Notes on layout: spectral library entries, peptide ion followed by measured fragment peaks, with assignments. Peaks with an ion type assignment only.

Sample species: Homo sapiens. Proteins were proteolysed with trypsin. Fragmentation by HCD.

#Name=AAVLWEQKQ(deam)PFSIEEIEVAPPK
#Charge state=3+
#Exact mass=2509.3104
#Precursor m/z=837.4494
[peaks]
115.088: 46 a2
120.082: 45 immonium F
129.103: 90 y1-H2O
143.083: 96 b2
147.114: 81 y1
159.093: 58 immonium W
217.136: 92 int(PF-CO)
242.152: 422 b3
244.168: 153 y2
245.131: 52 int(PF)
300.171: 43 int(LW)
327.241: 58 a4
341.221: 999 y3
355.237: 127 b4
412.259: 165 y4
444.191: 150 int(WEQ)
511.331: 60 y5
541.319: 74 b5
557.277: 137 int(LWEQ)
640.372: 116 y6
670.363: 51 b6
671.352: 41 y12-NH3^2
703.334: 49 int(PFSIEE)
728.397: 48 y13^2
753.456: 112 y7
798.419: 55 b7
882.499: 170 y8
912.488: 54 y16-NH3^2
1000.510: 51 b17^2
1011.544: 275 y9
1055.560: 224 b9
1078.559: 86 y18^2
1124.632: 74 y10
1211.659: 101 y11
1299.684: 40 b11
1455.783: 122 y13
How sure: fairly high
Alternatives: AAVLWEQ(deam)KQPFSIEEIEVAPPK, very low

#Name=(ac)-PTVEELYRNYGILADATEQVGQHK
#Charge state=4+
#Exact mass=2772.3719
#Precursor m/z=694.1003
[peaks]
101.070: 190 immonium Q
102.054: 322 immonium E
110.070: 320 immonium H
112.074: 999 a1
129.100: 160 y1-H2O
130.084: 144 y1-NH3
136.074: 236 immonium Y
147.111: 261 y1
157.133: 284 int(LA-CO)
185.126: 381 int(LA)
201.121: 170 int(TV)
213.120: 118 a2
223.105: 282 b2-H2O
231.095: 87 int(TE)
241.115: 185 b2
259.089: 163 int(EE)
284.169: 288 y2
300.152: 189 int(LAD)
322.171: 191 b3-H2O
469.251: 279 y4
568.320: 255 y5
598.266: 175 b5
679.355: 139 y6-NH3
696.375: 262 y6
807.422: 138 y7-H2O
825.420: 381 y7
926.463: 312 y8
997.511: 181 y9
1183.562: 171 y11
1184.570: 187 y11 M+1
1364.639: 400 b11
1477.741: 192 b12
1478.746: 195 b12 M+1
How sure: high

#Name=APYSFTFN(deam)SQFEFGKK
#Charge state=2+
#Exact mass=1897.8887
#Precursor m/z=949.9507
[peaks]
120.081: 306 immonium F
129.102: 581 y1-H2O
130.086: 104 y1-NH3
136.075: 661 immonium Y
141.102: 267 a2
169.098: 563 b2
186.124: 179 int(GK)
330.145: 281 int(PYS-H2O)
332.161: 180 b3
333.192: 164 int(FGK)
348.156: 236 int(PYS)
479.297: 235 y4
608.340: 245 y5
970.493: 999 y8
1085.521: 656 y9
1232.612: 185 y10
1233.608: 198 y10 M+1
1333.639: 535 y11
How sure: high